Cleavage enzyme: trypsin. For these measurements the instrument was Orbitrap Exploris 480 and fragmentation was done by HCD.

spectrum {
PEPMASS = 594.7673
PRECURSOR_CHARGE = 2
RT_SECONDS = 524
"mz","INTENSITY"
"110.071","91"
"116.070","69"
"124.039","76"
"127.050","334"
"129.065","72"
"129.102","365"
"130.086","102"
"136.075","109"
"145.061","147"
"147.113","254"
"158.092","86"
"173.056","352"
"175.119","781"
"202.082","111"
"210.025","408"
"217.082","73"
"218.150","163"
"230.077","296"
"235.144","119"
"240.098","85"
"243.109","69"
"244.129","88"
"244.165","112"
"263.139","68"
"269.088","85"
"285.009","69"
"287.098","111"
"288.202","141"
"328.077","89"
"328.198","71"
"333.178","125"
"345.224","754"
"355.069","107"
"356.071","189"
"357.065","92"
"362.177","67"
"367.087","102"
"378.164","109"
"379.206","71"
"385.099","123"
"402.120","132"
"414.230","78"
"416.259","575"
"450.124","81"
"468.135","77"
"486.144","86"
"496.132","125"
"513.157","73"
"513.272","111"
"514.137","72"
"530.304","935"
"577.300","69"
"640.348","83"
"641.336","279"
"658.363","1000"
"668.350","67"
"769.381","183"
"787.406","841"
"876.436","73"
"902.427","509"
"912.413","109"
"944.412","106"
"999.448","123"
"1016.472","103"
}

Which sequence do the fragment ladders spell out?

Since the precursor at m/z 594.7673 has charge 2+, its neutral mass is 1187.520 Da.

y series, read from the C-terminus, starting from water plus a proton (19.018):
y1 175.119: +156.101 = R
y2 288.202: +113.083 = L/I
y3 345.224: +57.022 = G
y4 416.259: +71.035 = A
y5 530.304: +114.045 = N
y6 658.363: +128.059 = Q
y7 787.406: +129.043 = E
y8 902.427: +115.021 = D
y9 1016.472: +114.045 = N
Difference between MH+ and the last y ion: 172.06 = perhaps D + G (order unknown)

The b ions, taken from the N-terminus, build up from a proton (1.007):
b2 173.056: +172.049 = perhaps D + G (order unknown)
b3 287.098: +114.042 = N
b4 402.120: +115.022 = D

Reading, N- to C-terminus: (172.049 Da)NDEQNAGLR (unresolved stretches are given as masses). Each L may be isoleucine.

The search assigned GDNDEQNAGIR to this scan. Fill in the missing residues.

GD accounts for the 172.049 gap (calc. 172.048).
Peptide mass: 1187.517 Da (calculated).

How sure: secure, 99%
Labelled peaks: 129.065 -> int AG, 145.061 -> a2, 158.092 -> y1-17, 173.056 -> b2, 175.119 -> y1, 202.082 -> int DN-28, 230.077 -> int DN, 243.109 -> int QN, 269.088 -> b3-18, 287.098 -> b3, 288.202 -> y2, 328.198 -> y3-17, 345.224 -> y3, 385.099 -> b4-17, 402.120 -> b4, 416.259 -> y4, 513.157 -> b5-18, 513.272 -> y5-17, 514.137 -> b5-17, 530.304 -> y5, 641.336 -> y6-17, 658.363 -> y6, 787.406 -> y7, 902.427 -> y8, 999.448 -> y9-17, 1016.472 -> y9